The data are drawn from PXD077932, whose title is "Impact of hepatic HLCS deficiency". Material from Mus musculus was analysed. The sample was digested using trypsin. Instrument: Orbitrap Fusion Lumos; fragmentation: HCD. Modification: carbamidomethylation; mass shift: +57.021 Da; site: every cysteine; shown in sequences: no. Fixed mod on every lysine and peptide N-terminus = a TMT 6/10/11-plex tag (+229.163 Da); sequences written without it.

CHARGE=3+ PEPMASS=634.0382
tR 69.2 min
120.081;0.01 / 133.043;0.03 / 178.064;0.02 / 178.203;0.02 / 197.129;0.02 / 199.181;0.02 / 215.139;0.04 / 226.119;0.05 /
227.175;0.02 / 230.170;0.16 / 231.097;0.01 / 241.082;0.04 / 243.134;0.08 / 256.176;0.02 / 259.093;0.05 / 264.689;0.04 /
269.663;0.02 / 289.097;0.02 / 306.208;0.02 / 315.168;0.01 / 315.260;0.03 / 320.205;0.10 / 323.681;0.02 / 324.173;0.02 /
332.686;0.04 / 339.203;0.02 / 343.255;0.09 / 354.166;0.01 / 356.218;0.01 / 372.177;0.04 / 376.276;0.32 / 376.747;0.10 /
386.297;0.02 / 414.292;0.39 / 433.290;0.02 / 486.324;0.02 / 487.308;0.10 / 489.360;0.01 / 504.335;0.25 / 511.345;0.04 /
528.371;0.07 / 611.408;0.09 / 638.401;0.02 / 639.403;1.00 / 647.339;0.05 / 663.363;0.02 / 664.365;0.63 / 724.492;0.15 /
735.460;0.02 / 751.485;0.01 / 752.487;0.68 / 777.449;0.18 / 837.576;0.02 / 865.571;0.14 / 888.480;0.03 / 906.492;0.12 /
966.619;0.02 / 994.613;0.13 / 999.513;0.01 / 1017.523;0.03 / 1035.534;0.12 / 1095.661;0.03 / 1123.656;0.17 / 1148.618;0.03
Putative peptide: LAPQILEEICQK (confidence 99%)
Error: +1.2 ppm
Explained intensity: 91%
Protein match: APOBEC1 complementation factor (A1cf, Q5YD48)
Residues: 446-457
Measured neutral mass: 1899.093 Da
Stretches of unproven order: none
Fragment assignments: 133.043 -> imm. C(cam) | 199.181 -> int IL-CO | 215.139 -> int LE-CO | 226.119 -> int PQ | 227.175 -> int IL | 230.170 -> intact tag | 231.097 -> int EE-CO | 241.082 -> int EE-H2O | 243.134 -> int LE | 259.093 -> int EE | 289.097 -> int CQ | 315.260 -> a1 | 324.173 -> y3-NH3 2+ | 332.686 -> y3 2+ | 339.203 -> int PQI | 343.255 -> b1 | 354.166 -> int LEE-H2O | 356.218 -> int ILE | 372.177 -> int LEE | 376.276 -> y1 | 386.297 -> a2 | 414.292 -> b2 | 486.324 -> y2-H2O | 487.308 -> y2-NH3 | 504.335 -> y2 | 511.345 -> b3 | 611.408 -> a4 | 639.403 -> b4 | 647.339 -> y3-NH3 | 664.365 -> y3 | 724.492 -> a5 | 735.460 -> b5-NH3 | 752.487 -> b5 | 777.449 -> y4 | 837.576 -> a6 | 865.571 -> b6 | 888.480 -> y5-H2O | 906.492 -> y5 | 966.619 -> a7 | 994.613 -> b7 | 1017.523 -> y6-H2O | 1035.534 -> y6 | 1095.661 -> a8 | 1123.656 -> b8 | 1148.618 -> y7